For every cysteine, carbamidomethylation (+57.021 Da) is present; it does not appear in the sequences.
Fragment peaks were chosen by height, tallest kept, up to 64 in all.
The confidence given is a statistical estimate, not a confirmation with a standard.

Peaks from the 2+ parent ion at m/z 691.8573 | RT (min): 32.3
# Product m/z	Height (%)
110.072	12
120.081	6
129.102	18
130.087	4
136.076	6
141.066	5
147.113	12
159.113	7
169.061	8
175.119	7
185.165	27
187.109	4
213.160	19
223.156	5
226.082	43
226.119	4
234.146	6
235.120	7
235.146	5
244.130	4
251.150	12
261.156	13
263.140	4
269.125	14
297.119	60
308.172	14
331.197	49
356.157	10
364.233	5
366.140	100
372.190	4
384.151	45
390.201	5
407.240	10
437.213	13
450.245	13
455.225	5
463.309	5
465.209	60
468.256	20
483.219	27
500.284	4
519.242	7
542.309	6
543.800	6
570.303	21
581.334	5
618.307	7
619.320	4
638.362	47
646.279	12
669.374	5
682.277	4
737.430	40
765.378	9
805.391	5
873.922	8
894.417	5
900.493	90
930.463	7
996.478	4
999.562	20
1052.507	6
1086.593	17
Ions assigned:
110.072	imm H
129.102	y1-H2O+
130.087	y1-NH3+
136.076	imm Y
141.066	a2+
147.113	y1+
159.113	int(SV-CO)
169.061	b2+
187.109	int(SV)
223.156	int(IH-CO)
226.082	b3+
234.146	y2+
235.120	int(HP)
235.146	int(VY-CO)
251.150	int(IH)
263.140	int(VY)
269.125	a4+
297.119	b4+
308.172	int(GIH)
331.197	y3+
356.157	a5+
366.140	b5-H2O+
384.151	b5+
407.240	int(VGIH)
450.245	y4-H2O+
455.225	a6+
465.209	b6-H2O+
468.256	y4+
483.219	b6+
500.284	y9++
543.800	y10++
581.334	y5+
638.362	y6+
646.279	b7+
737.430	y7+
900.493	y8+
999.562	y9+
1052.507	b11+
1086.593	y10+
Match: AN(-17.03)GASVYVGIHPSK (prob. 70%)
Measured neutral mass: 1381.700 Da

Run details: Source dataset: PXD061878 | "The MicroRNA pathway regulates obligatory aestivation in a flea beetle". The sample comes from Psylliodes chrysocephalus. Sample details: material: whole body, adult females (pool of 4). Enzyme used for proteolysis: trypsin. MS/MS on Q Exactive, fragmentation by HCD.